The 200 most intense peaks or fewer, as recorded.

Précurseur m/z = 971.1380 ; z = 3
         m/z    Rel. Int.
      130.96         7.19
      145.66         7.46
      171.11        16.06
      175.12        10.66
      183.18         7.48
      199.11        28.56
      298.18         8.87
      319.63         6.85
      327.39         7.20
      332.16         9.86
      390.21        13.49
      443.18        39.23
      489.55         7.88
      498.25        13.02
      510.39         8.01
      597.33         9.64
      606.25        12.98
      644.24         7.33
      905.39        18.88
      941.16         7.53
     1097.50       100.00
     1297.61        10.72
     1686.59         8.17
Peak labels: 175.12 y1 +R; 390.21 y3 +SQ; 1097.50 y9; 1297.61 y11 +TV; 199.11 b2 +[Delta:H(2)C(2)]-TA; 443.18 b4 +ED; 606.25 b5 +Y; 905.39 b8 +LGE; 171.11 a2; 298.18 int. PVT; 332.16 int. PAY; 498.25 int. PVTEA; 597.33 int. PVTEAV
Rank 1: [Delta:H(2)C(2)]-TAEDYLGEPVTEAVITVPAYFNDSQR
Assignment confidence: uncertain
Precursor neutral mass: 2910.392 Da

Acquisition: The biological material was derived from Cupriavidus necator H16. Conditions of this sample: strain: Re2058/pCB113 (derived from H16); material: promoter pull-down eluate from crude protein extract; medium: mineral salts medium with canola oil and urea; treatment: promoter DNA pull-down. The sample was digested using trypsin. Instrument | Q Exactive HF. Peaks come from MaxQuant's processed lists, in which most multiply charged fragments are given as 1+.